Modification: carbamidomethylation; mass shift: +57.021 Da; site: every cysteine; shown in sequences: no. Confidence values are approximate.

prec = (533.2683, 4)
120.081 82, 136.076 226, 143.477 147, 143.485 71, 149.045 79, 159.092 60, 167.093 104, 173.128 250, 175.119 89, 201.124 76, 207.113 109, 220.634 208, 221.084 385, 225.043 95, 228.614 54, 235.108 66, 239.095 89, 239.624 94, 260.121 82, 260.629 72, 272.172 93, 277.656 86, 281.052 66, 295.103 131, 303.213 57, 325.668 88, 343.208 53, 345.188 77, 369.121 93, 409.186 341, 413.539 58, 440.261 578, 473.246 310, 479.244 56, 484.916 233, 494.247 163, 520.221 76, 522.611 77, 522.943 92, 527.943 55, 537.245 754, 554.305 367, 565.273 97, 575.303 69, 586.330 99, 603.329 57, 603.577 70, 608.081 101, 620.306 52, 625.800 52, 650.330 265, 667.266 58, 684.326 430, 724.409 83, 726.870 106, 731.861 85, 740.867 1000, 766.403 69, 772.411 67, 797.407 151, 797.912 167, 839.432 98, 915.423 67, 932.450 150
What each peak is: none
ID: unassigned
Measured neutral mass: 2129.044 Da

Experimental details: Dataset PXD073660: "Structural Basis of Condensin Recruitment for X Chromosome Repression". Derived from Caenorhabditis elegans. Sample conditions: treatment: BS3 cross-linking; dose: 0.5 mM BS3; extract: in-gel trypsin digest of cross-linked bands. Proteins were cut into peptides with trypsin. Tandem mass spectra were obtained on Orbitrap Ascend.